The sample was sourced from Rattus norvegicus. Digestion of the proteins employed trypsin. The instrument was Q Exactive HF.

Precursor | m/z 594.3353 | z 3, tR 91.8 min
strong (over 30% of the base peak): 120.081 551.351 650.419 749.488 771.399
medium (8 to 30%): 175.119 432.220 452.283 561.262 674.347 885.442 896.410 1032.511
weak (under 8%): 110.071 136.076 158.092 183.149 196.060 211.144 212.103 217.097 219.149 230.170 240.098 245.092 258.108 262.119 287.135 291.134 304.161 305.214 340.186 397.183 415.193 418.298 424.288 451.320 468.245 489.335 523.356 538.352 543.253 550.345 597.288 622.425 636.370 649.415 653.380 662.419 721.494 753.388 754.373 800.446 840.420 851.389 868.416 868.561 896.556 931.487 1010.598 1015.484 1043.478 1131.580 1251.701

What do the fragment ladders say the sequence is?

With m/z 594.3353 and charge 3+, the precursor has a neutral mass of 1779.984 Da.

y ladder, read from the C-terminal end, beginning with water plus a proton (19.018):
y1 175.119: +156.101 = R
y2 304.161: +129.042 = E
y3 432.220: +128.059 = Q
y4 561.262: +129.042 = E
y5 674.347: +113.085 = L/I
y6 771.399: +97.052 = P
y7 885.442: +114.043 = N
y8 1032.511: +147.069 = F
y9 1131.580: +99.069 = V
Going from the last y ion to the whole peptide (MH+): 649.41 = an unresolved gap

The b series goes from the N-terminus, and its starting value is a proton (1.007):
b1 452.283: +451.276 = F with the terminal +304.21
b2 551.351: +99.068 = V
b3 650.419: +99.068 = V
b4 749.488: +99.069 = V
b5 896.556: +147.068 = F
b6 1010.598: +114.042 = N

(tmtpro)-FVVVFNPLEQER is the matched peptide, and its calculated mass is 1779.984 Da. The mass differences alone cannot distinguish L from I.

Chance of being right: 99%
What each peak is: 175.119 (y1+), 304.161 (y2+), 432.220 (y3+), 561.262 (y4+), 674.347 (y5+), 771.399 (y6+), 885.442 (y7+), 1032.511 (y8+), 1131.580 (y9+), 452.283 (b1+), 551.351 (b2+), 650.419 (b3+), 749.488 (b4+), 896.556 (b5+), 1010.598 (b6+), 158.092 (y1-NH3+), 287.135 (y2-NH3+), 415.193 (y3-NH3+), 543.253 (y4-H2O+), 753.388 (y6-H2O+), 754.373 (y6-NH3+), 868.416 (y7-NH3+), 1015.484 (y8-NH3+), 424.288 (a1+), 523.356 (a2+), 622.425 (a3+), 721.494 (a4+), 868.561 (a5+), 183.149 (internal-PL-CO), 211.144 (internal-PL), 212.103 (internal-NP), 240.098 (internal-EQ-H2O), 258.108 (internal-EQ), 262.119 (internal-FN), 340.186 (internal-PLE), 468.245 (internal-PLEQ), 597.288 (internal-PLEQE), 120.081 (immonium F), 305.214 (tag ion)